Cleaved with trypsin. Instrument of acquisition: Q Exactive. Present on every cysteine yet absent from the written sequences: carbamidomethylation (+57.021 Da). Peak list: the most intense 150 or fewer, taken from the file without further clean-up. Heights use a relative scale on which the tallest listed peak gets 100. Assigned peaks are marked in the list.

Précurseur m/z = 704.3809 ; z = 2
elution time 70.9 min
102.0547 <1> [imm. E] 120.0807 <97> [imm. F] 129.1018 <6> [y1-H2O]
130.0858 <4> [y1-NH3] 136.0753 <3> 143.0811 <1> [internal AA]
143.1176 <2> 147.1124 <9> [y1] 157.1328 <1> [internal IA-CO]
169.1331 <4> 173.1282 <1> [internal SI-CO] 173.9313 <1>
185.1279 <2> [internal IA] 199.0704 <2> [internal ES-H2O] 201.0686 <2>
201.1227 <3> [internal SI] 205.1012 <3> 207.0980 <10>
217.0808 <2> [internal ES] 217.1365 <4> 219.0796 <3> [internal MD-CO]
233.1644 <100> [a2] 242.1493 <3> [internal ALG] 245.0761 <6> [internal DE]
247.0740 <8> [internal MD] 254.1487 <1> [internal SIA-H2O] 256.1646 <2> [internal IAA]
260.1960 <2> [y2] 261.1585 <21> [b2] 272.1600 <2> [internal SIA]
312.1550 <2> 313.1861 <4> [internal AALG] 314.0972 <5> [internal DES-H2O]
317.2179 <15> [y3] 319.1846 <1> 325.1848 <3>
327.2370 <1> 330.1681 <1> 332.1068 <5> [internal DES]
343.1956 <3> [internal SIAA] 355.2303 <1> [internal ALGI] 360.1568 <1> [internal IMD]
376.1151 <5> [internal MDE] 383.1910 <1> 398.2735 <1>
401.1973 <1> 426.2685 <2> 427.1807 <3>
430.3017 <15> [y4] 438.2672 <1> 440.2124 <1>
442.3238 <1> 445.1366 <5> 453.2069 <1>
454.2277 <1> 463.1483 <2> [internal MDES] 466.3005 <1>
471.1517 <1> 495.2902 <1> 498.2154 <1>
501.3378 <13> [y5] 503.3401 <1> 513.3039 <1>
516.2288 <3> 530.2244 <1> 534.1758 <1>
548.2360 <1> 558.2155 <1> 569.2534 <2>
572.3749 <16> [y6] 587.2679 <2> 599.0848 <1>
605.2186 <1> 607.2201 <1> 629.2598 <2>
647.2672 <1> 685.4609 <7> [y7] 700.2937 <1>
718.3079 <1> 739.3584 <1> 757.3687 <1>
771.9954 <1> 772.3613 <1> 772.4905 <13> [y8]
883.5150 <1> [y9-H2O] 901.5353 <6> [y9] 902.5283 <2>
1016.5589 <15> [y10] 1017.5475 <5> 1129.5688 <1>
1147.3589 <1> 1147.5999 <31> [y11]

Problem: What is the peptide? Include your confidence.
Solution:
1. FIMDESIAALGIK: 99%